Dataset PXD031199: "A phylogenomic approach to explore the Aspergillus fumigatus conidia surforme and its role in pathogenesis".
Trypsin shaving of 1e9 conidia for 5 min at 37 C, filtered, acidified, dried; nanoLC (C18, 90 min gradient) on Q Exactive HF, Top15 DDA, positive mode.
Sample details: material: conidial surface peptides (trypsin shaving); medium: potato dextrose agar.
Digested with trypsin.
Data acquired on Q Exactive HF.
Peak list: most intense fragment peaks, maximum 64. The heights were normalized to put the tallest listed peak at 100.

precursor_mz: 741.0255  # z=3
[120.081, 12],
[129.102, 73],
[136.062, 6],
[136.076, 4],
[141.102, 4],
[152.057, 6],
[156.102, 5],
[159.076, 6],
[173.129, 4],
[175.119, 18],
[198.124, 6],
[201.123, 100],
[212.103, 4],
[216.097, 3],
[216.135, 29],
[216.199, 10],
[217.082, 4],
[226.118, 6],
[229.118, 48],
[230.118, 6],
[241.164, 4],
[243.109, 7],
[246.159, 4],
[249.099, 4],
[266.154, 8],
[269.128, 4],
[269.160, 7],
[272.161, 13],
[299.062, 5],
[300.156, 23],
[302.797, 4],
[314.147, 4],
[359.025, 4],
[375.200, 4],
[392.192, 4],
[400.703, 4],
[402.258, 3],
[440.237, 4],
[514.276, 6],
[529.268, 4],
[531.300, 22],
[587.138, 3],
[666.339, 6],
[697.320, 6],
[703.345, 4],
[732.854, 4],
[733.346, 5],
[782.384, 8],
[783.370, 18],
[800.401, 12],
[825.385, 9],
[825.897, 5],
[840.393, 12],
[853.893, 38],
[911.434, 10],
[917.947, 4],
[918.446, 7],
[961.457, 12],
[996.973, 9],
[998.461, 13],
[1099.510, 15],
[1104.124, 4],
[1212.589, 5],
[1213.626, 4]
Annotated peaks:
y1 +R 175.119
y2 +A 246.159
y3 +R 402.258
y4 +E 531.300
y4++ 266.154
y6 +GD 703.345
y7 +P 800.401
y7++ 400.703
y13++ 697.320
y14++ +A 732.854
y16++ +GQ 825.385
y17++ +G 853.893
y18++ +K 917.947
y19++ +S 961.457
y20++ +A 996.973
b2 +DI 229.118
b3 +A 300.156
y4-NH3 514.276
y7-H2O 782.384
y7-NH3 783.370
y7-NH3++ 392.192
y8-NH3 911.434
y9-H2O++ 529.268
a2 201.123
a3 272.161
int(AS) 159.076
int(QP-CO) 198.124
int(SK) 216.135
int(QP) 226.118
int(GGQ) 243.109
int(GGQA) 314.147
imm(F) 120.081
y18++ M+1 918.446
Peptide matches: {"DIASKGGQASSGSFQPGDERAR": "99%"}
Modified residues: none; Elemental formula: C90H145N31O35; Calculated mass: 2220.0519 Da; Error: +1.2 ppm; Explained intensity: 66%; Bond coverage: 13 of 21; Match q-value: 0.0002; Observed mass: 2220.055 Da